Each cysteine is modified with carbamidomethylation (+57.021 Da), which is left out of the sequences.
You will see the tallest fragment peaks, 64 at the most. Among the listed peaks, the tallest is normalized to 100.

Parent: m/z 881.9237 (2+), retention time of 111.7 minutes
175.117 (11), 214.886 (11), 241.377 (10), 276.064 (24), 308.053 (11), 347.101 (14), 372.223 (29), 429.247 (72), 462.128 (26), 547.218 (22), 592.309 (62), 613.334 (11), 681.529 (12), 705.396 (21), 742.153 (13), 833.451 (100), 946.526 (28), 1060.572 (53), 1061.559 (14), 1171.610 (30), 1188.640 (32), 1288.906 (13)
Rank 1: GECDLQNLGAIYGPQK
Conf.: 0.99
Monoisotopic mass: 1761.8356 Da | Mass error: -1.6 ppm | Matched intensity: 79% | Bonds covered: 10 of 15 | Protein's organism: Aquifex aeolicus | Specificity: one end was not made by the enzyme
Assigned peaks: 372.223 y(3) +PQK, 429.247 y(4) +G, 592.309 y(5) +Y, 705.396 y(6) +I, 833.451 y(8) +GA, 946.526 y(9) +L, 1060.572 y(10) +N, 1188.640 y(11) +Q, 347.101 b(3) +GEC, 462.128 b(4) +D, 1171.610 y(11)-NH3, 276.064 internal CD

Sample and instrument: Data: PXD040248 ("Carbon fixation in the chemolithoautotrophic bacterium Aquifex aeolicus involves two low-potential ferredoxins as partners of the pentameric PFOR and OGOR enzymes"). Origin (species): Aquifex aeolicus. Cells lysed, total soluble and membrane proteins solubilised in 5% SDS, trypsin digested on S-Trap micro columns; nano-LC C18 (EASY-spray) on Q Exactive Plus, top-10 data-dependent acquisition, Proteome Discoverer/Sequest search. Experimental condition: strain: VF5; material: cells; medium: SME mineral medium with thiosulfate under H2/CO2; time: late exponential phase; extract: total protein extract (5% SDS), S-Trap digestion. The protease here was trypsin. How were the ions fragmented? By HCD.